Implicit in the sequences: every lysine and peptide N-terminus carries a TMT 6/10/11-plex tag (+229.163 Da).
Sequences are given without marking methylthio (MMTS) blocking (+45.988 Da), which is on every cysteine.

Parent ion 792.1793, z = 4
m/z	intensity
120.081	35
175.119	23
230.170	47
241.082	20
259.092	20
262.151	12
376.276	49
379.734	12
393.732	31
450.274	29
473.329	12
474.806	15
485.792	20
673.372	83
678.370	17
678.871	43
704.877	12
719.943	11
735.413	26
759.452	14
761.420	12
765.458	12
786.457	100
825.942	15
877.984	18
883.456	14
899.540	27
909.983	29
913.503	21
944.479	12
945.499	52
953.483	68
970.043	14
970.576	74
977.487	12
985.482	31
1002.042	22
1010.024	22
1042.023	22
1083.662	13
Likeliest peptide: SLQDIIAILGM[Dioxidation]DELSEEDKLTVSR
Match probability: 30%
Precursor neutral mass: 3164.688 Da
Ions assigned:
b5 786.457
b4 673.372
b7 970.576
cleaved tag 230.170
y15²⁺ 985.482
b6 899.540
y1 175.119
y16²⁺ 1042.023
b8 1083.662
y2 262.151

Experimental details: The sample was obtained from Mus musculus. Recorded for this sample: strain: C57BL/6J; material: quadriceps muscle; extract: TiO2 phosphopeptide enrichment (acetyl-lysine flow-through); sex: male; mixed groups: young, aged, aged + Corylin, pooled reference. The protease here was trypsin. The instrument used was Orbitrap Fusion Lumos.